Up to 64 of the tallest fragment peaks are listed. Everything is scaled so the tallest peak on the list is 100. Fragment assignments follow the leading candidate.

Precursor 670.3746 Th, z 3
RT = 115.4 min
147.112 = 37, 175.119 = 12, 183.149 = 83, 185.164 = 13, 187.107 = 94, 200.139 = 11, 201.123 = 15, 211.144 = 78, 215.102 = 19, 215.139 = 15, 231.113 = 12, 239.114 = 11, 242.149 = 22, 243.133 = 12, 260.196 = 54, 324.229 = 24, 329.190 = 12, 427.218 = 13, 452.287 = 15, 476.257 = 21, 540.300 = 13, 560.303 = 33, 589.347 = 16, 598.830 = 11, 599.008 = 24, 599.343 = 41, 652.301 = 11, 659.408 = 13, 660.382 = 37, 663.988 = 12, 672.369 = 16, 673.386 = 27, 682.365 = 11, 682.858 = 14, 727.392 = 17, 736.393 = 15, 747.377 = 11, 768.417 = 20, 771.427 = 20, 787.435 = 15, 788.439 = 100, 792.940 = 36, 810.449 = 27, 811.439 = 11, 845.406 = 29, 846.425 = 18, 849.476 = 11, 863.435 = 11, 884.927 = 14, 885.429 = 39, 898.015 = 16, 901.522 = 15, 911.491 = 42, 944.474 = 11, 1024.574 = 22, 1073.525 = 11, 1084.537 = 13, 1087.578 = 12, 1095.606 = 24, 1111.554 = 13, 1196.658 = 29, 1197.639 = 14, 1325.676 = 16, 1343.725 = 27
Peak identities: y_1 147.112, a_2 187.107, b_2 215.102, y_2 260.196, internal-PLL 324.229, internal-PLLQ 452.287, y_5 560.303, y_11 2+ 598.830, y_16 3+ 599.008, y_16 3+ iso1 599.343, y_12 2+ 672.369, y_6 673.386, y_13-H2O 2+ 727.392, y_13 2+ 736.393, y_14 2+ 792.940, y_7 810.449, y_15 2+ 849.476, y_16 2+ 898.015, y_8 911.491, y_9 1024.574, y_10 1095.606, y_11 1196.658, y_12 1343.725
Matches: {"DVPLLQFTAITHIGQDIK": "firm"}
Modified residues: none
Mass error: +1.3 ppm
Explained intensity: 44%
Protein: Riboflavin biosynthesis protein RibD (BATR1942_09520, A0ABN3ZES1)
Position in protein: 336-353
Residues whose order the peaks leave open: D1-V2, G14-D16

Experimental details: The sample is from Bacillus atrophaeus ATCC 9372. Sample conditions: strain: ATCC 9372; material: spores; extract: SDS-PAGE single band, trypsin digest. The protein sample was treated with trypsin for digestion. Instrument used: Q Exactive HF.